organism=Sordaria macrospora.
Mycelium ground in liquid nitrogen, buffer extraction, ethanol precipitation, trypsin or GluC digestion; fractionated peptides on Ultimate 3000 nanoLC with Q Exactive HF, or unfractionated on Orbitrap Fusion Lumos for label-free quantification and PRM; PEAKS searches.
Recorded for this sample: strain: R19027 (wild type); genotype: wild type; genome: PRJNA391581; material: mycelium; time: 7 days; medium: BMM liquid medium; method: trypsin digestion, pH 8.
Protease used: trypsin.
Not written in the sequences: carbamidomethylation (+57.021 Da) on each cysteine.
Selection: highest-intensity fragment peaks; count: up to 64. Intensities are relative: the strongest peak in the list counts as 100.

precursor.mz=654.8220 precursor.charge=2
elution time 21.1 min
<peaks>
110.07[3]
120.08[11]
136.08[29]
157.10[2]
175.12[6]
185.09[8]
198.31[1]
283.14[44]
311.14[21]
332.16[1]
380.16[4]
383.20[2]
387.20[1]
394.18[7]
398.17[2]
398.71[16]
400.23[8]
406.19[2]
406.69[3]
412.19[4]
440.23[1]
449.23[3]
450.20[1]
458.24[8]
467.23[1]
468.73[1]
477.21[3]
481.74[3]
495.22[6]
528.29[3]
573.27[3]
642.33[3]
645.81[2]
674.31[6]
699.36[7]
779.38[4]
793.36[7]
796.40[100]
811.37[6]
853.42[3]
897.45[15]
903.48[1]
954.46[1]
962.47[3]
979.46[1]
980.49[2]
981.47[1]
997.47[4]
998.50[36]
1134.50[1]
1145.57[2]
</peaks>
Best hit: YFTTPGNQPQR 99%
Chemical formula: C58H85N17O18
Theoretical neutral mass: 1307.6258 Da
Mass error: +2.7 ppm
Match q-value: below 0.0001
Neutral mass: 1307.629 Da
Ions assigned: {"imm(F)": 120.08, "imm(Y)": 136.08, "y(1)": 175.12, "a(2)": 283.14, "b(2)": 311.14, "y(3)-NH3": 383.20, "b(3)-H2O": 394.18, "y(7)^2+": 398.71, "y(3)": 400.23, "b(3)": 412.19, "y(8)-H2O^2+": 440.23, "y(8)^2+": 449.23, "b(4)-H2O": 495.22, "y(4)": 528.29, "y(5)": 642.33, "precursor-H2O^2+": 645.81, "y(6)": 699.36, "y(7)-NH3": 779.38, "y(7)": 796.40, "y(8)": 897.45, "y(9)-H2O": 980.49, "y(9)-NH3": 981.47, "y(9)": 998.50, "b(10)": 1134.50, "y(10)": 1145.57}
Likely co-fragmented peptide: YFSVHTDAPDR, charge 2, m/z 654.30; its peaks: y(3) 387.20, b(3) 398.17, y(4) 458.24, y(6) 674.31, y(7) 811.37, y(9) 997.47